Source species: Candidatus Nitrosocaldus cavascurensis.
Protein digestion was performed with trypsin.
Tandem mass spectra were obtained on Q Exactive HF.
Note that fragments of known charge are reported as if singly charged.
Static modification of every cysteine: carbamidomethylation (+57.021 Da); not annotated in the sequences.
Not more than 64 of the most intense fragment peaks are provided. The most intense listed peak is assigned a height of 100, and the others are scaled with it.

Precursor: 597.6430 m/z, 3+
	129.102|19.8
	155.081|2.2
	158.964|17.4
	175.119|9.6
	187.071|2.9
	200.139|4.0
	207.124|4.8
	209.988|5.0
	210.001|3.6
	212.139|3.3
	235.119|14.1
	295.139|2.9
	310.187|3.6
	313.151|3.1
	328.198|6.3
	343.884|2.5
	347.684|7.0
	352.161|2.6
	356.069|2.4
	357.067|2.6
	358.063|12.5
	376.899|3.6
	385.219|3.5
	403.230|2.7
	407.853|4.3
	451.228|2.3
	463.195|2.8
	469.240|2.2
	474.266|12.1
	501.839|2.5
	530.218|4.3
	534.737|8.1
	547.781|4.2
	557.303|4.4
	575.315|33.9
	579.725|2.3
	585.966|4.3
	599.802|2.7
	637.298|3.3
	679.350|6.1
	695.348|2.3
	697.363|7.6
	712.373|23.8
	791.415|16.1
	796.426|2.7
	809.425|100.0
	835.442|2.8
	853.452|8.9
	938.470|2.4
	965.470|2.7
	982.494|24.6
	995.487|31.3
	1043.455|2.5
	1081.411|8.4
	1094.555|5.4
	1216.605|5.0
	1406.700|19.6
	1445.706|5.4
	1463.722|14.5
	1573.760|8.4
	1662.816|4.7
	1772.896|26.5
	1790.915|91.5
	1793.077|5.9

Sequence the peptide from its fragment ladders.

Charge 3+ and m/z 597.6430 put the neutral mass of the precursor at 1789.907 Da.

Stepping through the y ions from the C-terminus, beginning from water plus a proton (19.018):
y1 175.119: +156.101 = R
y3 403.230: +228.111 = tentatively D + L/I, or E + V, or M + P, order unknown
y4 474.266: +71.036 = A
y5 575.315: +101.049 = T
y6 712.373: +137.058 = H
y7 809.425: +97.052 = P
y8 938.470: +129.045 = E
y9 995.487: +57.017 = G
y10 1094.555: +99.068 = V
y? 1406.700: +312.145 = an unread stretch
y? 1463.722: +57.022 = G
y? 1662.816: +199.094 = tentatively A + Q, order unknown
The last y ion falls 128.10 short of MH+, which corresponds to K

The b series is read from the N-terminus and starts from a proton (1.007):
b2 200.139: +199.132 = tentatively A + K, order unknown
b3 328.198: +128.059 = Q
b4 385.219: +57.021 = G
b? 697.363: +312.144 = an unread stretch
b? 796.426: +99.063 = V
b? 853.452: +57.026 = G
b? 982.494: +129.042 = E
b? 1216.605: +234.111 = tentatively A + Y, or F + S, or H + P, order unknown

The complement of y 1662.816 lies 71.03 from b 200.139: A

Putting the steps together: KAQG<312.144>VGEPHTA<228.111>R. This is not a full sequence.

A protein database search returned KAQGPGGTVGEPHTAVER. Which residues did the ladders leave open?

312.144: PGGT, 312.143 by calculation
228.111: VE, 228.111 by calculation
Total: 1789.907 Da calculated, 1789.907 Da from the precursor.

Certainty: 0.99
Interpreted peaks: int(GP) at 155.081, y1 at 175.119, int(GE) at 187.071, b2 at 200.139, int(PH-CO) at 207.124, int(PH) at 235.119, b3-H2O at 310.187, int(PGGT) at 313.151, b3 at 328.198, y6-H2O++ at 347.684, b4 at 385.219, y3 at 403.230, int(PGGTVG) at 469.240, y4 at 474.266, y10++ at 547.781, y5-H2O at 557.303, y5 at 575.315, b13-H2O++ at 599.802, b8-H2O at 679.350, y6-NH3 at 695.348, b8 at 697.363, y6 at 712.373, y7-H2O at 791.415, b9 at 796.426, y7 at 809.425, b10-H2O at 835.442, b10 at 853.452, y8 at 938.470, b11-NH3 at 965.470, b11 at 982.494, y9 at 995.487, y10 at 1094.555, b13 at 1216.605, y14 at 1406.700, y15-H2O at 1445.706, y15 at 1463.722, y16-H2O at 1573.760, y17 at 1662.816, p at 1790.915